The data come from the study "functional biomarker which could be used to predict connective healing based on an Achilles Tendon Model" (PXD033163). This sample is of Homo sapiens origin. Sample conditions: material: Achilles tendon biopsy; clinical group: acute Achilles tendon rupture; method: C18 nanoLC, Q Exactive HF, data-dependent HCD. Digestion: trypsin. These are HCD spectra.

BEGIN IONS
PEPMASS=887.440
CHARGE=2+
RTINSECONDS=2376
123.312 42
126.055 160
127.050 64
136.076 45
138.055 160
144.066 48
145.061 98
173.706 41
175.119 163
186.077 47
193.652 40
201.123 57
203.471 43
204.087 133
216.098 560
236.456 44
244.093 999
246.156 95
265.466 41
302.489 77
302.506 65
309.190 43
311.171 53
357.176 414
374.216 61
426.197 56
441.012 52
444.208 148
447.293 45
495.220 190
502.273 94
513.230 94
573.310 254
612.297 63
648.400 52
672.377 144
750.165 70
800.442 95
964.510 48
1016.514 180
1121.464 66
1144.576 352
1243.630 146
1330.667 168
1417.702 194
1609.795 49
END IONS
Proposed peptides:
1) (cam)-DALSSVQESQVAQQAR (prob. 70%)
Neutral mass: 1772.865 Da
Peak assignments: 244.093 b2 | 216.098 a2 | 357.176 b3 | 1144.576 y10 | 573.310 y5 | 1417.702 y13 | 1016.514 y9 | 1330.667 y12 | 175.119 y1 | 444.208 b4 | 1243.630 y11 | 672.377 y6 | 145.061 a1 | 246.156 y2 | 800.442 y7 | 513.230 b5-H2O | 502.273 y4 | 612.297 b6-H2O | 374.216 y3 | 201.123 internal LS | 426.197 b4-H2O